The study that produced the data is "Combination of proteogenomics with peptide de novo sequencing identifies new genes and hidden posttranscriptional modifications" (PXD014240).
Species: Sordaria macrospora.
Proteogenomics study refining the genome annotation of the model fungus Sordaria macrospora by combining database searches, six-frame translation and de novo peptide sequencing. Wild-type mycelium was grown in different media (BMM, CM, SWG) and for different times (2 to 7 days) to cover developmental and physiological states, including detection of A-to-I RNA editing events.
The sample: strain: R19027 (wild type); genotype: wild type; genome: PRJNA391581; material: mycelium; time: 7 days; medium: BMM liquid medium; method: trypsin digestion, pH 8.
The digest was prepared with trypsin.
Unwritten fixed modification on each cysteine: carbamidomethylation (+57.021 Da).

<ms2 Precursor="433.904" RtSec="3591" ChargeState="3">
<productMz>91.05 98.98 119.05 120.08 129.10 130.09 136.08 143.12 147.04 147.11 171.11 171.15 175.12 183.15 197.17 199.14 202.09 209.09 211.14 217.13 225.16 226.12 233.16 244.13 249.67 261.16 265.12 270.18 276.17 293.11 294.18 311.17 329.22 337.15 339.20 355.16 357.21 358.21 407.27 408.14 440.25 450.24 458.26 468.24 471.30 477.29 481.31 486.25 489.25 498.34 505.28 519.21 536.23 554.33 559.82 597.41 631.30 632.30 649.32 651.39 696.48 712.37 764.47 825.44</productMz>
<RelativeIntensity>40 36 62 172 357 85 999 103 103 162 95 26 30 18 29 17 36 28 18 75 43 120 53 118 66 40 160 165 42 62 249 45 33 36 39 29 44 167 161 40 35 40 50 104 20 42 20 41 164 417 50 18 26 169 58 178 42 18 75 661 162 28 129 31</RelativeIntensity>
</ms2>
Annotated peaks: 147.11 (y1), 294.18 (y2), 407.27 (y3), 554.33 (y4), 651.39 (y5), 764.47 (y6), 293.11 (b2), 408.14 (b3), 536.23 (b4), 649.32 (b5), 129.10 (y1-H2O), 130.09 (y1-NH3), 276.17 (y2-H2O), 559.82 (y9-H2O^2), 519.21 (b4-NH3), 631.30 (b5-H2O), 632.30 (b5-NH3), 265.12 (a2), 183.15 (internal LP-CO), 211.14 (internal LP), 233.16 (internal FL-CO), 244.13 (internal N(deam)K), 261.16 (internal FL), 357.21 (internal N(deam)KL), 358.21 (internal LPF), 471.30 (internal LPFL), 505.28 (internal PFLF), 120.08 (Imm-F), 136.08 (Imm-Y)
ID: YEN(deam)KLPFLFK 0.98
Calculated monoisotopic mass: 1298.6911 Da
Explained intensity: 62%
Bonds covered: 8 of 9
From protein: Mannose-6-phosphate isomerase (SMACR_06928, A0A8S8ZS65)
Location: 37-46
Precursor neutral mass: 1298.690 Da
Order taken from the database: Y1-E2